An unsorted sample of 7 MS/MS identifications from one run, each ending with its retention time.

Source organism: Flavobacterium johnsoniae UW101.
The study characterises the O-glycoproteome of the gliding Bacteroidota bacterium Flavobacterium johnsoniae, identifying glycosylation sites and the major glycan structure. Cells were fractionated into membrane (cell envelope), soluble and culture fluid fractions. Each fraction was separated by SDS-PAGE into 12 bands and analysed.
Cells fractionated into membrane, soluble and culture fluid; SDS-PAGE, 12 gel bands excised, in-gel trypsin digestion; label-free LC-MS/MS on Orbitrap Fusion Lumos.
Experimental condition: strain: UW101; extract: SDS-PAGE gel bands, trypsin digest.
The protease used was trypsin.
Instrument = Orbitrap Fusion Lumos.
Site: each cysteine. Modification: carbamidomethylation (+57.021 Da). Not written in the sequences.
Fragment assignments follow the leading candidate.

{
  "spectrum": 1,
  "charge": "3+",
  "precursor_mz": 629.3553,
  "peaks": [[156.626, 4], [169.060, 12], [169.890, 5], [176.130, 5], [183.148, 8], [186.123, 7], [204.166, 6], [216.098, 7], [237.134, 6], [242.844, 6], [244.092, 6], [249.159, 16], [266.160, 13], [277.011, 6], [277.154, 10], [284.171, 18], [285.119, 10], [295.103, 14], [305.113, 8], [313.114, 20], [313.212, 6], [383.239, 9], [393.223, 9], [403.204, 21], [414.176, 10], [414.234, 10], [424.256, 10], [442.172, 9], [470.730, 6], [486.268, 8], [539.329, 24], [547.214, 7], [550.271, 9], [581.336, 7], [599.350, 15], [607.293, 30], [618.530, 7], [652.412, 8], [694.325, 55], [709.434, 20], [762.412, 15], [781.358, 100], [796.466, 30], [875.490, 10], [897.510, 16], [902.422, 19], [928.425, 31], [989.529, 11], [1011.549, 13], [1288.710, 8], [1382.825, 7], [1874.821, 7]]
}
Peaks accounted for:
- y2, 284.171
- y3, 383.239
- y5, 539.329
- y6, 652.412
- y7, 709.434
- y8, 796.466
- y9, 897.510
- y10, 1011.549
- b2, 186.123
- b5, 486.268
- b6, 599.350
- b7, 762.412
- b8, 875.490
- y2-H2O, 266.160
- b6-H2O, 581.336
- internal-GVVH, 393.223
- internal-GDKI, 414.234
Rank 1: GKGDKIYINTSGIGVVHK
Probability: 99%
Probably mixed in: EGGSFSSGFGNGR [z=2] - b3 244.092, y4 403.204, y5 550.271, y6 607.293, y7 694.325, y8 781.358, y9 928.425
RT (min): 27.9

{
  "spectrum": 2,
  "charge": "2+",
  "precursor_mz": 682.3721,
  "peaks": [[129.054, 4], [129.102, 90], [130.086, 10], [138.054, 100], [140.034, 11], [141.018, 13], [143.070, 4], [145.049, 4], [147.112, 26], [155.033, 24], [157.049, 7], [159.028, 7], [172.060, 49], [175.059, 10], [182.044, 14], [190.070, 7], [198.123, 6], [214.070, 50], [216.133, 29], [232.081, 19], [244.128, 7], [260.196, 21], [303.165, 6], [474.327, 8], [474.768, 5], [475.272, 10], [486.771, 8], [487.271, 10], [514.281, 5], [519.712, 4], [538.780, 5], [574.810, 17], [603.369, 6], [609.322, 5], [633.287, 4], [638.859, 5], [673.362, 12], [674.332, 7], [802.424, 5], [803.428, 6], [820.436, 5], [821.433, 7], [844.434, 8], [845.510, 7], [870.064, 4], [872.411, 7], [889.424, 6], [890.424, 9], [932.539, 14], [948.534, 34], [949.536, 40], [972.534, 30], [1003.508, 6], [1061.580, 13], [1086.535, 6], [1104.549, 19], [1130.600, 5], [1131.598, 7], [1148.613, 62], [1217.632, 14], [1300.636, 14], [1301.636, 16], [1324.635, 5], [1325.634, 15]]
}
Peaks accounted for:
- y1, 147.112
- y2, 260.196
- y4, 474.327
- y5, 603.369
- y7, 845.510
- y8, 932.539
- y9, 1061.580
- y10, 1148.613
- y10²⁺, 574.810
- y11²⁺, 638.859
- b2, 216.133
- b3, 303.165
- b6, 633.287
- b8, 890.424
- b10, 1104.549
- b11, 1217.632
- b11²⁺, 609.322
- y1-H2O, 129.102
- y1-NH3, 130.086
- y10-H2O, 1130.600
- b2-H2O, 198.123
- b8-H2O, 872.411
- b10-H2O, 1086.535
- precursor-H2O²⁺, 673.362
Rank 1: SKSESNKETILK
Probability: 99%
RT (min): 19.6

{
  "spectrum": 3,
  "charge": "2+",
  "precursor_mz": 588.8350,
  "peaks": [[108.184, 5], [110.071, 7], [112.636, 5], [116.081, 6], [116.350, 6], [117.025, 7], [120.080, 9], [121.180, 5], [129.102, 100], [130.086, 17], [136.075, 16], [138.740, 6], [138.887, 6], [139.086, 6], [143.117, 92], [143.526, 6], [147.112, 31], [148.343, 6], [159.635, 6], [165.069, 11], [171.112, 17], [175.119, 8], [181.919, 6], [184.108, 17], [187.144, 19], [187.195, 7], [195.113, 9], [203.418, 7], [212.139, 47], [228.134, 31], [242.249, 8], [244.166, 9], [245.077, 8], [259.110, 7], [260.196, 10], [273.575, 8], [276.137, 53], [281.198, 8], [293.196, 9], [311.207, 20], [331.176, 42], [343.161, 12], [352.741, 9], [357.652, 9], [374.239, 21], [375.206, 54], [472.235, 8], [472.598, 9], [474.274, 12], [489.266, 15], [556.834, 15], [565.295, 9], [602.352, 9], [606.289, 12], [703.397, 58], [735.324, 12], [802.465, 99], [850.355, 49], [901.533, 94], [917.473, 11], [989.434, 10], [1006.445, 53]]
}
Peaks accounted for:
- y1, 147.112
- y2, 260.196
- y3, 374.239
- y4, 489.266
- y5, 602.352
- y6, 703.397
- y7, 802.465
- y8, 901.533
- b2, 276.137
- b3, 375.206
- b4, 474.274
- b8, 917.473
- y1-H2O, 129.102
- y1-NH3, 130.086
- y4-NH3, 472.235
- b2-CH4SO, 212.139
- b2-NH3, 259.110
- b3-CH4SO, 311.207
- precursor-CH4SO²⁺, 556.834
- internal-IDN, 343.161
Rank 1: M(ox)KVVTIDNLK
Probability: 99%
RT (min): 26.9

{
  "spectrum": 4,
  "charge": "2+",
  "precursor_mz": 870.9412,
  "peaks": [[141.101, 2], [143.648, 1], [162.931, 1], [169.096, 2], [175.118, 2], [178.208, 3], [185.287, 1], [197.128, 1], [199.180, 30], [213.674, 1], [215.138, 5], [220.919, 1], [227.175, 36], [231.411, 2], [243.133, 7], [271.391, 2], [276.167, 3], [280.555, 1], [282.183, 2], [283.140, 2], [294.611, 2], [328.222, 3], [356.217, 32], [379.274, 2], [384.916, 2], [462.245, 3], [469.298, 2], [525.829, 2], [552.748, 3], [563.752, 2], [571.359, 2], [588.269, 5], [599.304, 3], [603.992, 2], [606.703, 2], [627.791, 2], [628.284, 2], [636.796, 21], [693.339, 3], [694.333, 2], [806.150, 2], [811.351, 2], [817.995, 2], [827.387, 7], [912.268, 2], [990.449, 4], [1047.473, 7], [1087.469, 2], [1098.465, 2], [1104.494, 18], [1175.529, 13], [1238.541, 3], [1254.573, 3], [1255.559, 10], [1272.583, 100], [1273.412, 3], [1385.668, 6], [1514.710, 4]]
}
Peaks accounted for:
- y1, 175.118
- y2, 276.167
- y3, 462.245
- y4, 599.304
- y6, 827.387
- y7, 990.449
- y8, 1047.473
- y9, 1104.494
- y9²⁺, 552.748
- y10, 1175.529
- y10²⁺, 588.269
- y11, 1272.583
- y11²⁺, 636.796
- y12, 1385.668
- y12²⁺, 693.339
- y13, 1514.710
- b2, 227.175
- b3, 356.217
- b4, 469.298
- y9-NH3, 1087.469
- y11-H2O, 1254.573
- y11-NH3, 1255.559
- y11-H2O²⁺, 627.791
- y11-NH3²⁺, 628.284
- a2, 199.180
- a3, 328.222
- internal-PA-CO, 141.101
- internal-PA, 169.096
- internal-LE-CO, 215.138
- internal-LE, 243.133
- internal-LPA, 282.183
- internal-PAGG, 283.140
Rank 1: ILELPAGGYNNHWTR
Probability: 99%
RT (min): 35.6

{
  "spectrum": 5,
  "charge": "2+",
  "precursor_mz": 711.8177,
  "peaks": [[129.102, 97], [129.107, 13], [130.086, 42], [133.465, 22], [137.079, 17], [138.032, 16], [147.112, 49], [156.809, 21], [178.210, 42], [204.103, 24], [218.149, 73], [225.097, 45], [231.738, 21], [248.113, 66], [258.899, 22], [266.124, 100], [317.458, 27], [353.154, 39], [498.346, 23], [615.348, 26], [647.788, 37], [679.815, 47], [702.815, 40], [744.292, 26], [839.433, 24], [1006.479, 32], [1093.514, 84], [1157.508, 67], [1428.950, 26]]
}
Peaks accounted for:
- y1, 147.112
- y2, 218.149
- y10, 1157.508
- y11²⁺, 647.788
- b3, 266.124
- b4, 353.154
- b7, 744.292
- y1-H2O, 129.102
- y1-NH3, 130.086
- y6-CH4SO, 615.348
- y9-CH4SO, 1006.479
- y10-CH4SO, 1093.514
- b3-H2O, 248.113
- precursor-CH4SO²⁺, 679.815
- precursor-H2O²⁺, 702.815
- internal-HS, 225.097
Rank 1: GAHSFEDM(ox)TNVAK
Probability: 99%
RT (min): 22.7

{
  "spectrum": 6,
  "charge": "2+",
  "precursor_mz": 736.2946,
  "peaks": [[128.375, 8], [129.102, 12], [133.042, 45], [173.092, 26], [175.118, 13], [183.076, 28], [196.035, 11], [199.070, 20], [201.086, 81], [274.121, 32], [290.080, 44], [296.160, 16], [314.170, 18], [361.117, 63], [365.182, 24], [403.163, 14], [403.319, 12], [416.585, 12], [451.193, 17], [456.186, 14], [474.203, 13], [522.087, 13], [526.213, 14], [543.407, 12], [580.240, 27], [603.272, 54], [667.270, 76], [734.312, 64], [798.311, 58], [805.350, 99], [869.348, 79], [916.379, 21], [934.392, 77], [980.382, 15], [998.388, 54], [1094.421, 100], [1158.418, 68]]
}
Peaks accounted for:
- y1, 175.118
- y3, 451.193
- y4, 580.240
- y5, 667.270
- y6, 798.311
- y7, 869.348
- y8, 998.388
- y9, 1158.418
- b2, 201.086
- b3, 314.170
- b4, 474.203
- y5-CH4SO, 603.272
- y6-CH4SO, 734.312
- y7-CH4SO, 805.350
- y8-CH4SO, 934.392
- y8-H2O, 980.382
- y9-CH4SO, 1094.421
- b2-H2O, 183.076
- b3-H2O, 296.160
- b4-H2O, 456.186
- a2, 173.092
- internal-IC, 274.121
- internal-CE, 290.080
- internal-CEA, 361.117
- internal-ICE, 403.163
- imm(C(cam)), 133.042
Rank 1: EAICEAMSEEM(ox)R
Probability: 99%
RT (min): 29.2

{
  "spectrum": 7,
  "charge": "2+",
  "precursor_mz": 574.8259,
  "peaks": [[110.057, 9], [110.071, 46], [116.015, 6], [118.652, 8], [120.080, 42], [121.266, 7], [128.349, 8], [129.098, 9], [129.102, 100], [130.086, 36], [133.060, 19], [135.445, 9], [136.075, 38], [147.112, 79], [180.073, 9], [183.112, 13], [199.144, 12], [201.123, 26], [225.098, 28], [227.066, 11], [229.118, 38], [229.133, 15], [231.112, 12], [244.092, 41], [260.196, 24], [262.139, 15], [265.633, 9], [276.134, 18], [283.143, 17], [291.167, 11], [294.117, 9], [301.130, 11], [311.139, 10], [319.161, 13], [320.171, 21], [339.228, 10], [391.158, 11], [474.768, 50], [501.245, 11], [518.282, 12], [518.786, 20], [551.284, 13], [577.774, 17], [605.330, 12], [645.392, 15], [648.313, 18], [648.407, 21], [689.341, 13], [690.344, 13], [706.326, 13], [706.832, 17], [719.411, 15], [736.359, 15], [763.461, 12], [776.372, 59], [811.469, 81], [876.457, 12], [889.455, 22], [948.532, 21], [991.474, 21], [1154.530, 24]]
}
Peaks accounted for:
- y1, 147.112
- y2, 260.196
- y5, 648.407
- y6, 811.469
- y7, 948.532
- y7²⁺, 474.768
- y8²⁺, 518.282
- b2, 201.123
- b4, 501.245
- b5, 648.313
- b6, 776.372
- b7, 889.455
- y1-H2O, 129.102
- y1-NH3, 130.086
- b2-H2O, 183.112
- b3-H2O, 320.171
- internal-SH, 225.098
- internal-FQ, 276.134
- internal-YF-CO, 283.143
- internal-HY, 301.130
- internal-YF, 311.139
- imm(H), 110.071
- imm(F), 120.080
- imm(Y), 136.075
Rank 1: LSHYFQIIK
Probability: 99%
RT (min): 32.3